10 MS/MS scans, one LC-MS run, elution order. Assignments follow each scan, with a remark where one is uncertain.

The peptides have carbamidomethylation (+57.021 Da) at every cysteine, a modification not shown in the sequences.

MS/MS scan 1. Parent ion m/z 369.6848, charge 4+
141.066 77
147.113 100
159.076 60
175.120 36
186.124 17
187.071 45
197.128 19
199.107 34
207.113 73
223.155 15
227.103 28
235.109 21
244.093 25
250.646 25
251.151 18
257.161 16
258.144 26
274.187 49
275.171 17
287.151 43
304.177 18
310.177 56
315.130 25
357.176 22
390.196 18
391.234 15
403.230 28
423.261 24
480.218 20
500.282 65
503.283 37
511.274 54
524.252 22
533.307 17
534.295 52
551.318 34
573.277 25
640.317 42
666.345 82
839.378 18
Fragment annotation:
y1: 175.120
y4++: 250.646
y2-NH3: 257.161
y2: 274.187
b2-NH3: 287.151
b2: 304.177
y3: 403.230
y4: 500.282
b5: 573.277
b7: 839.378
Proposed peptide: FRPGDEHHPEVR (prob. 99%)
Modifications: none

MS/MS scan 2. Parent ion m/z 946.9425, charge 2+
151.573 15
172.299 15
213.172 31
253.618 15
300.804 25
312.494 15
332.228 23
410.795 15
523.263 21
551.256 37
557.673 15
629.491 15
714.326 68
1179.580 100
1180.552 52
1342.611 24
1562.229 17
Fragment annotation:
y3: 332.228
a5: 523.263
b5: 551.256
b6: 714.326
y11: 1179.580
y12: 1342.611
Proposed peptide: VGQEHYPNEFTSGDGKK (prob. 60%)

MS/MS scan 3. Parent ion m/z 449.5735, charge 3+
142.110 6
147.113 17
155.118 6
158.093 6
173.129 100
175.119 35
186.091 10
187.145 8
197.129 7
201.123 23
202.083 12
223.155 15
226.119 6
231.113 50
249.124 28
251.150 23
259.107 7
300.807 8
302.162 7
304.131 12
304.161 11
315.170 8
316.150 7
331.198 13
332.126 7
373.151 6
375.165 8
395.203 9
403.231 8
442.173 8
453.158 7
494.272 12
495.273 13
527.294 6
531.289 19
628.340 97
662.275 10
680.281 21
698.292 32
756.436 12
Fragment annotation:
y1-NH3: 158.093
y1: 175.119
int PGA: 226.119
a2: 249.124
b2-H2O: 259.107
y2: 304.161
b3-H2O: 373.151
y3: 403.231
y5: 531.289
y6: 628.340
y7: 756.436
Proposed peptide: EFNSIKPGAVER (prob. 99%)
Modifications: none

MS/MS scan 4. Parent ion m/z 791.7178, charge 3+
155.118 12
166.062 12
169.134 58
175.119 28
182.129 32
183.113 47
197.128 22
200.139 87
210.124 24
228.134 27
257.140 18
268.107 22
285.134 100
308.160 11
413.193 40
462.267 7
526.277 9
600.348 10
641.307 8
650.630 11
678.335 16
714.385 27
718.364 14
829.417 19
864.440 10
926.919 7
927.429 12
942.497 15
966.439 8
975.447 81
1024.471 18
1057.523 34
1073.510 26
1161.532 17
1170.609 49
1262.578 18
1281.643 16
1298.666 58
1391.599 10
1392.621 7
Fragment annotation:
y1: 175.119
a2: 200.139
b2-H2O: 210.124
b2: 228.134
b3-NH3: 308.160
y4: 462.267
y6: 678.335
y8: 864.440
y17++: 926.919
y17++ isotope: 927.429
y18-H2O++: 966.439
y18++: 975.447
y9: 1024.471
y20++: 1073.510
y10: 1161.532
y11: 1262.578
Proposed peptide: QVPVPSSSSLETHCSVSESVTR (prob. 99%)
Modifications: only the fixed ones
Protein match: Aminoacyl tRNA synthetase complex-interacting multifunctional protein 1 (Aimp1, Q4G079)
Further peaks fit a co-eluting peptide: FHQLDIDNPQSIR (2+, m/z 791.90): b2 285.134, b3 413.193, b4 526.277, y5 600.348, b5 641.307, y6 714.385, y7 829.417, y8 942.497, y9 1057.523, y10 1170.609, y11 1298.666

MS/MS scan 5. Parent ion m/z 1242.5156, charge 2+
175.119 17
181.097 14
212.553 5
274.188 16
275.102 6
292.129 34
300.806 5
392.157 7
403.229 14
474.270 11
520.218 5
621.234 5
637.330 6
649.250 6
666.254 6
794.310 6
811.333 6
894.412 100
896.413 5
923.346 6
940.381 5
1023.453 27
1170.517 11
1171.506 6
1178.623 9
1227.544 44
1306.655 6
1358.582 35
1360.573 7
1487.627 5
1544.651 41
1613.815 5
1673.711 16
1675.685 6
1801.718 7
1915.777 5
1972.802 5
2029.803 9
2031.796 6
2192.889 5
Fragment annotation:
y1: 175.119
y2: 274.188
b2-NH3: 275.102
b2: 292.129
int YGGN: 392.157
y3: 403.229
y4: 474.270
int PCYAE: 621.234
y5: 637.330
b6-NH3: 666.254
b7-NH3: 794.310
b7: 811.333
y7: 894.412
b8-NH3: 923.346
b8: 940.381
y8: 1023.453
y9: 1170.517
y10: 1227.544
y11: 1358.582
y12: 1487.627
y13: 1544.651
y14: 1673.711
y15: 1801.718
y16: 1915.777
y17: 1972.802
y18: 2029.803
y19: 2192.889
Proposed peptide: YQYGGNQEGEMGFEPCYAEVR (prob. 99%)
Modifications: only the fixed ones
Protein match: Ectonucleoside triphosphate diphosphohydrolase 5 (Entpd5, Q6P6S9)

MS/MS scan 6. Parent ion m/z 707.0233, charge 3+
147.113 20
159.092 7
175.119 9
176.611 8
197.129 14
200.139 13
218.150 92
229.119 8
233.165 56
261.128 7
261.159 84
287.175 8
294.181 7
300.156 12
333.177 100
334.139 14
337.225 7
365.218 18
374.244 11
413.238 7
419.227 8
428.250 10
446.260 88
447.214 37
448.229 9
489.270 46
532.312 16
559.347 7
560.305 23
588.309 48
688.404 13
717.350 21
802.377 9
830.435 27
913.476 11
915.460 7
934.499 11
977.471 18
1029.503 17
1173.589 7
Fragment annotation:
y1: 175.119
y5: 588.309
y6: 717.350
b7: 802.377
y7: 830.435
y8-CH4SO: 913.476
b8: 915.460
y8: 977.471
b9: 1029.503
Proposed peptide: DTSKPCLINIM(+15.99)IEPQSTR (prob. 90%)
Modifications: oxidation on M11
Protein match: 2-hydroxyacyl-CoA lyase 1 (Hacl1, Q8CHM7)

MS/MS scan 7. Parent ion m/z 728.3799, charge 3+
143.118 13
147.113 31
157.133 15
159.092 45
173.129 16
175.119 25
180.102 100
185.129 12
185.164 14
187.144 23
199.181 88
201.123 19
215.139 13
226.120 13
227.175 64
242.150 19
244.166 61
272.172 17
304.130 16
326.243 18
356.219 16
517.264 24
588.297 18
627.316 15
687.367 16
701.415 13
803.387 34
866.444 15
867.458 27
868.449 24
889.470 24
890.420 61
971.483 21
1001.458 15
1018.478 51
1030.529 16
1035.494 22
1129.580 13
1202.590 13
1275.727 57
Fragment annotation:
y1: 147.113
int LA-CO: 157.133
int LA: 185.129
a2: 199.181
b2: 227.175
int IQ: 242.150
y2: 244.166
b3: 356.219
y5: 517.264
y6: 588.297
b6-H2O: 687.367
y8: 803.387
b7: 868.449
y9: 890.420
y10-NH3: 1001.458
y10: 1018.478
y12: 1202.590
Proposed peptide: IIEYSVYLAIQSSQASGEPK (prob. 99%)
Modifications: none
Protein match: Host cell factor 1 (Hcfc1, D3ZN95)

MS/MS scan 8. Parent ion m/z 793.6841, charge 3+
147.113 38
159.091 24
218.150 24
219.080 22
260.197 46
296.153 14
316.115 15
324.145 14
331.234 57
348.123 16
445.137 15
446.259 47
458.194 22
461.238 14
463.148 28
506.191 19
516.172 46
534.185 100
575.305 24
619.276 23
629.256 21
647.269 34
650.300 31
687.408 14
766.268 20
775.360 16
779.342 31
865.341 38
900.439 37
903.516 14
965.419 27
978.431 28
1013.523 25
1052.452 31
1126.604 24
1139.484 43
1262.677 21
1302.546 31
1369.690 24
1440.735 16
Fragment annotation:
y1: 147.113
imm(W): 159.091
int AED: 316.115
y6: 650.300
b6: 766.268
y7: 779.342
b7: 865.341
y8: 965.419
b8: 978.431
y9: 1052.452
y10: 1139.484
y11: 1302.546
Proposed peptide: M(+15.99)SEICEVLVYSSWEAEDSTK (prob. 99%)
Modifications: oxidation on M1

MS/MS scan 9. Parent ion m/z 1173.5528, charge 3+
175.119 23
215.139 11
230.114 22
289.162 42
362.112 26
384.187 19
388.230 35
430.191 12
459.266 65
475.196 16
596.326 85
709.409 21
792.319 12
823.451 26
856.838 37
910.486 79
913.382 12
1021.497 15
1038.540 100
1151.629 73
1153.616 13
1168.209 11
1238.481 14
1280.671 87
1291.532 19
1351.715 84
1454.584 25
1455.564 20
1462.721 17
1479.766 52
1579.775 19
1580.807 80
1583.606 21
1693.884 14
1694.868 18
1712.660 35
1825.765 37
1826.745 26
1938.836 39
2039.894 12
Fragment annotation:
y1: 175.119
int LT: 215.139
int TQ: 230.114
y2: 289.162
b3: 362.112
y3: 388.230
int TQAE: 430.191
y4: 459.266
b4: 475.196
y5: 596.326
y6: 709.409
b13++: 792.319
y7: 823.451
b14++: 856.838
y8: 910.486
b15++: 913.382
y9: 1038.540
y10: 1151.629
y11: 1280.671
b11: 1291.532
y12: 1351.715
b12: 1454.584
y13: 1479.766
y14: 1580.807
y15: 1693.884
b14: 1712.660
b15: 1825.765
b16: 1938.836
b17: 2039.894
Proposed peptide: NSCISEEERDAYEELLTQAEIQSNIHAVNR (prob. 99%)
Modifications: only the fixed ones

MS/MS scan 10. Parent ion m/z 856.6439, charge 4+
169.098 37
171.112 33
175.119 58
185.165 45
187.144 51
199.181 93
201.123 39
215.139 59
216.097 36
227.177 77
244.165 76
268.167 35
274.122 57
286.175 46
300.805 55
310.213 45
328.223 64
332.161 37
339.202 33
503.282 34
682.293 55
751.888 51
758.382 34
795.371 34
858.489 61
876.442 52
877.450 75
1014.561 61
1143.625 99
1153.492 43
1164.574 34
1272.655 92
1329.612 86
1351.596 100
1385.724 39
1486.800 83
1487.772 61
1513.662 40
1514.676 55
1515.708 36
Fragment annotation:
y1: 175.119
b2: 274.122
y5: 682.293
y6: 795.371
y9: 1153.492
y11: 1351.596
Proposed peptide: LCMAALSHQPQEFPAYVEPTNDEICEAFR (prob. 60%)
Further peaks fit a co-eluting peptide: IITLEEGDLILTGTPK (2+, m/z 856.99): b2 227.177, y2 244.165, b3 328.223, y5 503.282, y11 1143.625, y14 1486.800

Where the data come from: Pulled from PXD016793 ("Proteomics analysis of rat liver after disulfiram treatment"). The sample under study is from Rattus norvegicus. The study asks how long-term dietary disulfiram changes the liver proteome in relation to its anti-obesity effects. Male Sprague-Dawley rats were fed standard diet alone or supplemented with a low or high dose of disulfiram for 12 weeks (8 per group). Livers were analysed by label-free proteomics. Experimental condition: strain: Sprague-Dawley; material: liver; treatment: disulfiram; dose: 100 mg/kg body weight; medium: standard diet; time: 12 weeks. The protein sample was treated with trypsin for digestion. The spectra come from Q Exactive, and fragmentation was by HCD.